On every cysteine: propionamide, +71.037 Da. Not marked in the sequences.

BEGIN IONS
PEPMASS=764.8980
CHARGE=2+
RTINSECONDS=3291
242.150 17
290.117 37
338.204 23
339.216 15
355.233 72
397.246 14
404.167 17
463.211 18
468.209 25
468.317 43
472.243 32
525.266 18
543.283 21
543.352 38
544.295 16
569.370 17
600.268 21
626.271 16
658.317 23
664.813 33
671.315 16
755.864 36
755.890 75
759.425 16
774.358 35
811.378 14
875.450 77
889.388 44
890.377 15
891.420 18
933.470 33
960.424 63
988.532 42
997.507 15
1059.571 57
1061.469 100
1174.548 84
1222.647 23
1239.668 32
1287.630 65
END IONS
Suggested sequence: QLLLTADDRVNPC [99%]
Intensity explained: 54%
Cleavages seen: 8 of 12
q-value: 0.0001
Residues the ladder does not order: Q1-L2, D8-V10, P12-C13
Annotated peaks: 290.12 (y2) | 404.17 (y3) | 774.36 (y6) | 889.39 (y7) | 960.42 (y8) | 1061.47 (y9) | 1174.55 (y10) | 1287.63 (y11) | 242.15 (b2) | 355.23 (b3) | 468.32 (b4) | 569.37 (b5) | 1239.67 (b11) | 338.20 (b3-NH3) | 1222.65 (b11-NH3) | 755.89 (precursor-H2O 2+)

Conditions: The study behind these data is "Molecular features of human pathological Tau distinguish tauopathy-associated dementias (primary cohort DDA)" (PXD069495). The sample was sourced from Homo sapiens. Conditions of this sample: material: cerebral cortex; clinical group: Alzheimer disease; extract: sarkosyl-insoluble fraction. The protease used was trypsin. Source instrument: timsTOF Pro.